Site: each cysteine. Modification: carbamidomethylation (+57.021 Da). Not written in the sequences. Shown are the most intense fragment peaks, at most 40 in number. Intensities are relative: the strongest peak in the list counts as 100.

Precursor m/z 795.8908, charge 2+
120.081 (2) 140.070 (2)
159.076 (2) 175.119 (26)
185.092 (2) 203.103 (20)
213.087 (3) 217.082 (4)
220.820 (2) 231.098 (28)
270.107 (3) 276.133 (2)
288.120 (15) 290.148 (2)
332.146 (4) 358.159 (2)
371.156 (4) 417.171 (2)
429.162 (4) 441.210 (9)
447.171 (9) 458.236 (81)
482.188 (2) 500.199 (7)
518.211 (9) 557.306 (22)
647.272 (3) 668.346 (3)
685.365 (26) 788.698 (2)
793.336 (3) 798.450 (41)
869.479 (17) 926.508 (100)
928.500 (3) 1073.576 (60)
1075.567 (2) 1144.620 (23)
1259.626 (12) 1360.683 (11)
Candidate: TETDAFGALQVPADR [99%]
Modifications: none
Molecular formula: C68H107N19O25
Calculated mass: 1589.7686 Da
Matched intensity: 95%
Cleavages seen: 12 of 14
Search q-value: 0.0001
Protein match: fumarate hydratase (BJF96_g5367, A0A2J8D115)
Residues: 47-61
Precursor neutral mass: 1589.767 Da
Stretches of unproven order: T1-E2, P12-A13
Marked peaks: 120.081 (immonium F), 175.119 (y1), 203.103 (a2), 213.087 (b2-H2O), 217.082 (internal-TD), 231.098 (b2), 270.107 (internal-TDA-H2O), 276.133 (internal-AFG), 288.120 (internal-TDA), 290.148 (y2), 332.146 (b3), 429.162 (b4-H2O), 441.210 (y4-NH3), 447.171 (b4), 458.236 (y4), 500.199 (b5-H2O), 518.211 (b5), 557.306 (y5), 647.272 (b6-H2O), 685.365 (y6), 793.336 (b8), 798.450 (y7), 869.479 (y8), 926.508 (y9), 1073.576 (y10), 1144.620 (y11), 1259.626 (y12), 1360.683 (y13)

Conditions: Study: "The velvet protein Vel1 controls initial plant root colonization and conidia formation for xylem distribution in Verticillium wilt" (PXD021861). Taxon: Verticillium dahliae JR2. Sample conditions: strain: JR2; material: mycelium; medium: potato dextrose medium; time: 72 h growth; extract: GFP-Trap affinity pull-down. The peptides come from proteins digested with trypsin. The measurements were made on Q Exactive HF. The software merged each recognised isotope cluster into one peak at charge 1.